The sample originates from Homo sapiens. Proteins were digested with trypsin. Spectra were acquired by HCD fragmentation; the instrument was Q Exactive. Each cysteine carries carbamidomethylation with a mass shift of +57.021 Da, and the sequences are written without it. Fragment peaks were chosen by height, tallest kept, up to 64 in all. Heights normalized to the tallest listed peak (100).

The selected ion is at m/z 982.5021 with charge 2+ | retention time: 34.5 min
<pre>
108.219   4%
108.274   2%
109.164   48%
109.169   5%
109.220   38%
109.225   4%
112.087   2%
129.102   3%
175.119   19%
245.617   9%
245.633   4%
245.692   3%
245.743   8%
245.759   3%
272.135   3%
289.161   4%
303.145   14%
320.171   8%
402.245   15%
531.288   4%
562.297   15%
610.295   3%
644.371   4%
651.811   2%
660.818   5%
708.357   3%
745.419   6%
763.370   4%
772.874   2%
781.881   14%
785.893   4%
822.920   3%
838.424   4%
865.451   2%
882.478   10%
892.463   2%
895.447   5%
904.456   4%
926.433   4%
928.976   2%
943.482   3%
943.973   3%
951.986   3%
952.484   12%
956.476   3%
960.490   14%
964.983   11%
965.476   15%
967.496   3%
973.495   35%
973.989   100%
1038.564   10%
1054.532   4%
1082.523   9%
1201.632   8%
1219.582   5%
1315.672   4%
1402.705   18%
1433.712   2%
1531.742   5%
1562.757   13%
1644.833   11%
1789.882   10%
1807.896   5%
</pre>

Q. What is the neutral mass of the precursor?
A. 1962.990 Da = 2 × (m/z − 1.00728).

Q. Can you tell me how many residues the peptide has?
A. Number of residues: 16.

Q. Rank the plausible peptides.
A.
* YRIESNYGVHTLEINR (99%)

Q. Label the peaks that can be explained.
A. 175.12 [y1] | 289.16 [y2] | 402.25 [y3] | 531.29 [y4] | 644.37 [y5] | 745.42 [y6] | 882.48 [y7] | 1038.56 [y9] | 1201.63 [y10] | 1315.67 [y11] | 1402.71 [y12] | 1531.74 [y13] | 1644.83 [y14] | 822.92 [y14++] | 320.17 [b2] | 562.30 [b4] | 763.37 [b6] | 926.43 [b7] | 1082.52 [b9] | 1219.58 [b10] | 610.30 [b10++] | 660.82 [b11++] | 1433.71 [b12] | 1562.76 [b13] | 781.88 [b13++] | 838.42 [b14++] | 1789.88 [b15] | 895.45 [b15++] | 272.14 [y2-NH3] | 865.45 [y7-NH3] | 892.46 [y15-NH3++] | 303.15 [b2-NH3] | 651.81 [b11-H2O++] | 708.36 [b12-H2O++] | 772.87 [b13-H2O++] | 1054.53 [a9] | 973.50 [p-H2O++] | 973.99 [p-NH3++] | 112.09 [imm. R-NH3]

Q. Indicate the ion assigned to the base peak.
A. It is p-NH3++ at m/z 973.989: the whole peptide after loss of ammonia.

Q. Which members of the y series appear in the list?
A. y1, y2, y3, y4, y5, y6, y7, y9, y10, y11, y12, y13 and y14.